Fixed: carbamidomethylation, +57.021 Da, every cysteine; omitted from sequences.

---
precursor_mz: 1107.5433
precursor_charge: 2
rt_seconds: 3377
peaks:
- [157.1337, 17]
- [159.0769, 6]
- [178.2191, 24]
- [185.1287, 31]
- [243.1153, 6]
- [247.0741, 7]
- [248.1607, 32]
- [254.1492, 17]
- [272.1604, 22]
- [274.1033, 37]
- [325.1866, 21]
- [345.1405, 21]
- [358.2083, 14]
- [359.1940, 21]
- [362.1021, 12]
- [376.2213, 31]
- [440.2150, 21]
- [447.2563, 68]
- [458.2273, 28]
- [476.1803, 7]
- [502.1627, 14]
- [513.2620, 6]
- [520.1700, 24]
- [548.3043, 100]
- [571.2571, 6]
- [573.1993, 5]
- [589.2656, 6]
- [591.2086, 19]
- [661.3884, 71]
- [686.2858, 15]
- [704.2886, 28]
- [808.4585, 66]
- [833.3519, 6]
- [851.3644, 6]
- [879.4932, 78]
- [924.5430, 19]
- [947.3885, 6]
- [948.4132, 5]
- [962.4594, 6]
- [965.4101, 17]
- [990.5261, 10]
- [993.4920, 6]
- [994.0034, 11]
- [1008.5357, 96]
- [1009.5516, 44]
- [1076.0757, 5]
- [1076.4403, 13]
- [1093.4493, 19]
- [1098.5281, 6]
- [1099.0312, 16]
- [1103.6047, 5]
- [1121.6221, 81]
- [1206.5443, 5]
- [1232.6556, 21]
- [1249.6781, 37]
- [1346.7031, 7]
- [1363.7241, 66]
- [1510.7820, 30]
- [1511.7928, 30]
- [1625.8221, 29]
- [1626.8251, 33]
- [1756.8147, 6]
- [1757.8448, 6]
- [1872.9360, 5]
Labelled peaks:
248.1607 y2
376.2213 y3
447.2563 y4
548.3043 y5
661.3884 y6
808.4585 y7
879.4932 y8
1008.5357 y9
1121.6221 y10
1249.6781 y11
1363.7241 y12
1510.7820 y13
1625.8221 y14
185.1287 b2
272.1604 b3
458.2273 b5
589.2656 b6
704.2886 b7
851.3644 b8
965.4101 b9
1206.5443 b11
358.2083 y3-H2O
359.1940 y3-NH3
990.5261 y9-H2O
1103.6047 y10-H2O
1232.6556 y11-NH3
1346.7031 y12-NH3
254.1492 b3-H2O
325.1866 b4-H2O
440.2150 b5-H2O
571.2571 b6-H2O
686.2858 b7-H2O
833.3519 b8-H2O
947.3885 b9-H2O
1076.4403 b10-NH3
157.1337 a2
1098.5281 precursor-H2O^2+
1099.0312 precursor-NH3^2+
159.0769 int(AS)
247.0741 int(DM)
274.1033 int(SAD)
345.1405 int(ASAD)
362.1021 int(DMD)
1009.5516 y9 13C
1511.7928 y13 13C
1626.8251 y14 13C
Sequence: IASADMDFNQLEAFLTAQTK (confidence 0.99)
Modifications: none
Chemical formula: C97H152N24O33S
Monoisotopic mass: 2213.0674 Da
Error: +2.1 ppm
Share of listed intensity explained: 87%
Cleavages seen: 16 of 19
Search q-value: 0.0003
Residues the ladder does not order: I1-A2, A4-D5, T19-K20

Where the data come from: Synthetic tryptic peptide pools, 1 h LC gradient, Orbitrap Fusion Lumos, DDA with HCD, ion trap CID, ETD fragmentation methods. Acquired with HCD fragmentation. Material: synthetic peptides.